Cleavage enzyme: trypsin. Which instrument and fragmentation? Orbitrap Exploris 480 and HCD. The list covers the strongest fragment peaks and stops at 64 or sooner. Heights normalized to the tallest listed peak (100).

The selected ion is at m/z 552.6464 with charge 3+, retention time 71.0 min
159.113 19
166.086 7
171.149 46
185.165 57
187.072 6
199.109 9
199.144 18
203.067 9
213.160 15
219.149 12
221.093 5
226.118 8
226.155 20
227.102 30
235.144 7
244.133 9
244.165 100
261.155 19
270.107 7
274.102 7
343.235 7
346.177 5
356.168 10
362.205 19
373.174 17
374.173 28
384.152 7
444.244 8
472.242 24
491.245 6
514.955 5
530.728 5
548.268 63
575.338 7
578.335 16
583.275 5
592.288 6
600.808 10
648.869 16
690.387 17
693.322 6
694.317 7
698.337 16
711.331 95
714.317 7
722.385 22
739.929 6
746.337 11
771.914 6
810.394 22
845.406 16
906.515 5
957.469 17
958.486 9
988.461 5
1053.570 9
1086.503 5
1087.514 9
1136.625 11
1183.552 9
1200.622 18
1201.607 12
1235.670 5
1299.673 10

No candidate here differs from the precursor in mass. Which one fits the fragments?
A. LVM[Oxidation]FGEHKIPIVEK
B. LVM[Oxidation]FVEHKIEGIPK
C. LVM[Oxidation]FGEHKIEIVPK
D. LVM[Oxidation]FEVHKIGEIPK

C, i.e. LVM[Oxidation]FGEHKIEIVPK. Matching b and y ions: 7 for A, 7 for B, 11 for C and 7 for D.

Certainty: confident, 99%
Peak assignments:
ion	m/z
y2+	244.165
a2+	185.165
y12++	722.385
y2-H2O+	226.155
b10+	1200.622
y12-CH4SO++	690.387
y11++	648.869
b2+	213.160
b10++	600.808
b9-H2O+	1053.570
b8+	958.486
y3+	343.235
y10++	575.338
y13++	771.914
b6+	693.322
b10-NH3++	592.288